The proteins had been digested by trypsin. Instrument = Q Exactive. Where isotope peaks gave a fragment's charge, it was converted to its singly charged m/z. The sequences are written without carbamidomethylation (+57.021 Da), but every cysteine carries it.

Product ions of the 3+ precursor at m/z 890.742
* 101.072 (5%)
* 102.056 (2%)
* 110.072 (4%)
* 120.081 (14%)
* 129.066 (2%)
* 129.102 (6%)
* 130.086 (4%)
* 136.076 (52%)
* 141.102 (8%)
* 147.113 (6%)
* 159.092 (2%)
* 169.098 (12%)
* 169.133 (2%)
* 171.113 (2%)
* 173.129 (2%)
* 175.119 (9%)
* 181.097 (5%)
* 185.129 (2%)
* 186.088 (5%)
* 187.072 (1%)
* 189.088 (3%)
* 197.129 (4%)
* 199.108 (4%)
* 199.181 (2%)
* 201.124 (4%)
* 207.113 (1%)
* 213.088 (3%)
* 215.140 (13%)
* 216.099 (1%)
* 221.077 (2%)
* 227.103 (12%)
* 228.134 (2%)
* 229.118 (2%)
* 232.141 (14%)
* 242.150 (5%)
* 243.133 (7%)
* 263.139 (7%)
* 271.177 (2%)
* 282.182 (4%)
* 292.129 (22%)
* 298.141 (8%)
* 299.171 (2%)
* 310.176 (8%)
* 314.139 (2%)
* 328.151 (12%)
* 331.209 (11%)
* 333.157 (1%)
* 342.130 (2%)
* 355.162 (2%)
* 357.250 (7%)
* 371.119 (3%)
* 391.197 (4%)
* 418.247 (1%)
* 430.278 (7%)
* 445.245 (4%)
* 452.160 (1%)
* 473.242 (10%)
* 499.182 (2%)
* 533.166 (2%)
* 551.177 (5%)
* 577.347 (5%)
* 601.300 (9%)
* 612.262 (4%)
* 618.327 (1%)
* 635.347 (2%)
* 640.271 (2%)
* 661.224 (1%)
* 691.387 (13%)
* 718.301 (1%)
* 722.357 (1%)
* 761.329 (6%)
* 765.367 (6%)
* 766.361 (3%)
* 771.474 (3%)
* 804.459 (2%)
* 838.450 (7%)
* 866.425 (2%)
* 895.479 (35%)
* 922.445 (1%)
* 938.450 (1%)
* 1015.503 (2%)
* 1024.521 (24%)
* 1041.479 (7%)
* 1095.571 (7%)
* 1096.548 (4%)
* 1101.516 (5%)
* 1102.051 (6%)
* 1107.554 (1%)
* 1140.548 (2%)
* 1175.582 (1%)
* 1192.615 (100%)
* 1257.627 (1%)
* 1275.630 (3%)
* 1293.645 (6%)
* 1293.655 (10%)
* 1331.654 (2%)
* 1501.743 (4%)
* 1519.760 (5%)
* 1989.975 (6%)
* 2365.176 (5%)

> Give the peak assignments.
immonium Q 101.072; immonium E 102.056; immonium F 120.081; immonium Y 136.076; internal PA-CO 141.102; internal PA 169.098; internal TP-CO 171.113; y1 175.119; internal TP-H2O 181.097; internal EG 187.072; internal TS 189.088; internal TP 199.108; internal DP 213.088; internal PE 227.103; y2 232.141; internal VY 263.139; a3 282.182; internal YQ 292.129; internal PAE 298.141; b3 310.176; internal PET 328.151; y3 331.209; internal DPE 342.130; internal PAEG 355.162; internal VYQ 391.197; y4 430.278; a4 445.245; internal YQC 452.160; b4 473.242; y5 577.347; b5 601.300; y6 691.387; b6 761.329; y7 838.450; y8 895.479; y9 1024.521; y10 1095.571; y11-NH3 1175.582; y11 1192.615; y12 1293.655; y14-H2O 1501.743; y14 1519.760

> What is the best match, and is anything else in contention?
1) (pyro)-QVVYQCTSSDPETPAEGFNFVVGR - near certain

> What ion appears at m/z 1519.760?
The signal at m/z 1519.760 corresponds to y14, namely the last 14 residues (PETPAEGFNFVVGR), charge 1+.